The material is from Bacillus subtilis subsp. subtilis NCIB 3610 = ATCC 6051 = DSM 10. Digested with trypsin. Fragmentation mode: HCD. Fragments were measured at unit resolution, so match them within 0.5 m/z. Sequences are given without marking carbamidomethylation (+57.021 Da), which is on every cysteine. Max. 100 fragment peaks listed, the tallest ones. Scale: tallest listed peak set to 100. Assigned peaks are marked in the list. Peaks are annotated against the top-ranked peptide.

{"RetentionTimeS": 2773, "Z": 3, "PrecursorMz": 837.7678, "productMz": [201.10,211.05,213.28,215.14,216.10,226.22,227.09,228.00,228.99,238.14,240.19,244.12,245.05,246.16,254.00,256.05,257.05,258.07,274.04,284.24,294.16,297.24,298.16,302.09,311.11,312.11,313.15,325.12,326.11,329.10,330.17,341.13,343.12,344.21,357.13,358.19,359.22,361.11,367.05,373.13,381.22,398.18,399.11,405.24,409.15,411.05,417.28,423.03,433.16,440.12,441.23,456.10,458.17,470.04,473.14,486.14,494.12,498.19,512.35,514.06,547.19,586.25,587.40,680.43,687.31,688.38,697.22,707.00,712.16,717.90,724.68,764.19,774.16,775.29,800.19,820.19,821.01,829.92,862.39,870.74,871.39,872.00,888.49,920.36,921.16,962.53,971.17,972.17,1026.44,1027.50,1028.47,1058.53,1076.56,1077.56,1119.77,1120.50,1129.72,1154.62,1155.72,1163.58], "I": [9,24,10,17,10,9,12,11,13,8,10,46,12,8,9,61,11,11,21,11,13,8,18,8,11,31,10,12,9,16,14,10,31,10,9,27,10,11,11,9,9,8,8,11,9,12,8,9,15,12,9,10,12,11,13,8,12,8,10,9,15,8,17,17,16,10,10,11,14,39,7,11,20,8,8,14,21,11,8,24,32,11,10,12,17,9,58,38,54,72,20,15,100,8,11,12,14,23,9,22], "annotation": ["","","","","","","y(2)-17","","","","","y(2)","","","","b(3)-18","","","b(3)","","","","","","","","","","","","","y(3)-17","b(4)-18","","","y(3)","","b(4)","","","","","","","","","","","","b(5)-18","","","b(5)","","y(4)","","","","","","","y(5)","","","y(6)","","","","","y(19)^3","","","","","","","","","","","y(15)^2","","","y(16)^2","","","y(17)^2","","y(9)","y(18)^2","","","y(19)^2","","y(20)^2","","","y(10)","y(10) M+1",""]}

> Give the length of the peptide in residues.
Residues: 23.

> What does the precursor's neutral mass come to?
The calculation (m/z − 1.00728) × 3 returns 2510.282 Da.

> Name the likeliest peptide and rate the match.
DASSPITVTLDQEKPELTLDNPK, 0.99

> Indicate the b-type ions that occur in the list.
b3, b4 and b5.

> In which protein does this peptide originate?
Bacillopeptidase F (bpr, P16397), residues 1230 to 1252.

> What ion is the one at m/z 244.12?
Peak at m/z 244.12, assigned y(2): the last 2 residues (PK), charge 1+.